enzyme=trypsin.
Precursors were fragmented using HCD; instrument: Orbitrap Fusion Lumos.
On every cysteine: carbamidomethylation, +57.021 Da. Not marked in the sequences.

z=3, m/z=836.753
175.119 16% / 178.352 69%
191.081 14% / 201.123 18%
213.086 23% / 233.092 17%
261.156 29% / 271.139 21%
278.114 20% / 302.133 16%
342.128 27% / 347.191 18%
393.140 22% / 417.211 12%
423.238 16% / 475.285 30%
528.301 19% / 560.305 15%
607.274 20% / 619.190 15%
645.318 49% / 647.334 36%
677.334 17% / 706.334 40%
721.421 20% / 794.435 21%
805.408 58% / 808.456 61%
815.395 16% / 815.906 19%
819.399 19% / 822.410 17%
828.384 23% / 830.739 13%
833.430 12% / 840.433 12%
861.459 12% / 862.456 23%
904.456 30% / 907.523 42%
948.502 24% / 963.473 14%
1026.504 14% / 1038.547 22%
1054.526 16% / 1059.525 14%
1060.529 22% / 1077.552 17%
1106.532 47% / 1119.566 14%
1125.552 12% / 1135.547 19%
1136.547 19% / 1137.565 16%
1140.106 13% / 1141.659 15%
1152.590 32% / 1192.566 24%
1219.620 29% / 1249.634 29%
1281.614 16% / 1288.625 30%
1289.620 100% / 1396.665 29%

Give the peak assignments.
347.191: y3 +AEK, 560.305: y5 +NV, 647.334: y6 +S, 861.459: y8 +TL, 948.502: y9 +S, 1077.552: y10 +E, 1192.566: y11 +D, 1289.620: y12 +P, 645.318: y12^2, 607.274: b5, 706.334: b6 +V, 805.408: b7 +V, 1106.532: b10 +VSD, 1219.620: b11 +L, 1059.525: y10-18, 1060.529: y10-17, 815.395: b15-18^2, 830.739: precursor-18^3, 302.133: internal-SDV, 342.128: internal-PDE

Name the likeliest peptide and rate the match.
KEFSDVVVSDLPDESTLSNVAEK
How sure: very strong, 99%
Probable co-eluting peptide: YNDENMVSFVTLNK, charge 2, m/z 837.40; its peaks: 261.156: y2, 278.114: b2, 393.140: b3, 475.285: y4, 721.421: y6, 808.456: y7, 907.523: y8